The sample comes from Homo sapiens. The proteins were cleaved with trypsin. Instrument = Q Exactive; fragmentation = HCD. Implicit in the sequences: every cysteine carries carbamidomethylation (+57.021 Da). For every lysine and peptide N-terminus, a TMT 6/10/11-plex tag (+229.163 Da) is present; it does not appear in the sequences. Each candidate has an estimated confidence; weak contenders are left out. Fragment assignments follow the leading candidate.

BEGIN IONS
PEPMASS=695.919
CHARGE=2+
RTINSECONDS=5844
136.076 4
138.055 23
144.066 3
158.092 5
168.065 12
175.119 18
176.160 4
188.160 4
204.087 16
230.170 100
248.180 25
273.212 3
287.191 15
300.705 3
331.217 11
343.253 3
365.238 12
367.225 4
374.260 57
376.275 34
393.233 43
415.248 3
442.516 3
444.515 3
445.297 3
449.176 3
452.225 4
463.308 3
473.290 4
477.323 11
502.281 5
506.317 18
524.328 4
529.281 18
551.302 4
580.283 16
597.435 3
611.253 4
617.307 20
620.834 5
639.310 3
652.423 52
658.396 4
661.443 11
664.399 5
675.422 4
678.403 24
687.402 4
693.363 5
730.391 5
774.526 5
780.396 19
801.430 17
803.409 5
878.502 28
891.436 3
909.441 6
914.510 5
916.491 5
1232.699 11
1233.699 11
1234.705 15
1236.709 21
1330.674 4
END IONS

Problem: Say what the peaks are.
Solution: 376.275 = y1; 477.323 = y2; 661.443 = y4; 774.526 = y5; 287.191 = b1; 415.248 = b2; 502.281 = b3; 617.307 = b4; 730.391 = b5; 801.430 = b6; 914.510 = b7; 687.402 = precursor-NH3^2+; 230.170 = cleaved tag

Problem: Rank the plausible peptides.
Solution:
1. GQSDIAITK [very high]

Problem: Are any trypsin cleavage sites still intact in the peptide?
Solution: No missed sites.

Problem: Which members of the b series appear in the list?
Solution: b1, b2, b3, b4, b5, b6 and b7.

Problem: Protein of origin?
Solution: DNA replication licensing factor MCM4 (MCM4, P33991), residues 829 to 837.

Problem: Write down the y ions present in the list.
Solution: y1, y2, y4 and y5.